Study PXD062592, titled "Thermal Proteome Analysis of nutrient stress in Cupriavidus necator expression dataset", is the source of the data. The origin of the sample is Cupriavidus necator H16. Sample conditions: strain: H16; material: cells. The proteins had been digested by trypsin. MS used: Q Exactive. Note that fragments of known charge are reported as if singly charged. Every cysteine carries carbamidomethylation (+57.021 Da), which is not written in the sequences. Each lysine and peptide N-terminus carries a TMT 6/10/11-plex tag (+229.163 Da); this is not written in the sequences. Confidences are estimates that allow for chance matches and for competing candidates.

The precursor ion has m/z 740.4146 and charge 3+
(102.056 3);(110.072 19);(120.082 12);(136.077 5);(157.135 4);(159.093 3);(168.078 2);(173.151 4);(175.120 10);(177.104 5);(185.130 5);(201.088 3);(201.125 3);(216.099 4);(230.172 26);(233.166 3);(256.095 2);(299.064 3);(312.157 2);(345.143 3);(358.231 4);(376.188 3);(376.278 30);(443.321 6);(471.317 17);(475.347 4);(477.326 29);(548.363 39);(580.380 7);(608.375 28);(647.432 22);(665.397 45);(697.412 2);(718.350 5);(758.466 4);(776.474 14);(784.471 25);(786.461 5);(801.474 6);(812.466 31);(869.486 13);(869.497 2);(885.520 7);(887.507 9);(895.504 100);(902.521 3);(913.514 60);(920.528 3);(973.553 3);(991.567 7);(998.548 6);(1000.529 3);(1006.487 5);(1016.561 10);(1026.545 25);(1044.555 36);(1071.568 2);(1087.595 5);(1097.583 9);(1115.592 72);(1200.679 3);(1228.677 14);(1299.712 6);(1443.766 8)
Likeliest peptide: AGLHGFTM[Oxidation]ALAQEVATK
Confidence: firm, 99%
PTMs: oxidation on M8
Elemental formula: C93[13C]8H165N23[15N]2O28S
Monoisotopic mass: 2218.2186 Da
Precursor error: +1.5 ppm
Explained intensity: 65%
Bond coverage: 11 of 16
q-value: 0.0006
Organism: Cupriavidus necator
Interpreted peaks:
(102.056 3) (imm(E));(110.072 19) (imm(H));(120.082 12) (imm(F));(136.077 5) (?);(157.135 4) (int(AL-CO));(159.093 3) (?);(168.078 2) (?);(173.151 4) (?);(175.120 10) (?);(177.104 5) (?);(185.130 5) (int(AL));(201.088 3) (?);(201.125 3) (?);(216.099 4) (?);(230.172 26) (whole tag);(233.166 3) (?);(256.095 2) (?);(299.064 3) (?);(312.157 2) (?);(345.143 3) (?);(358.231 4) (b2);(376.188 3) (?);(376.278 30) (y1);(443.321 6) (a3);(471.317 17) (b3);(475.347 4) (?);(477.326 29) (y2);(548.363 39) (y3);(580.380 7) (a4);(608.375 28) (b4);(647.432 22) (y4);(665.397 45) (b5);(697.412 2) (?);(718.350 5) (?);(758.466 4) (y5-H2O);(776.474 14) (y5);(784.471 25) (a6);(786.461 5) (?);(801.474 6) (?);(812.466 31) (b6);(869.486 13) (?);(869.497 2) (?);(885.520 7) (a7);(887.507 9) (y6-NH3);(895.504 100) (b7-H2O);(902.521 3) (?);(913.514 60) (b7);(920.528 3) (?);(973.553 3) (?);(991.567 7) (?);(998.548 6) (?);(1000.529 3) (?);(1006.487 5) (?);(1016.561 10) (?);(1026.545 25) (?);(1044.555 36) (?);(1071.568 2) (?);(1087.595 5) (?);(1097.583 9) (?);(1115.592 72) (?);(1200.679 3) (?);(1228.677 14) (?);(1299.712 6) (?);(1443.766 8) (b12)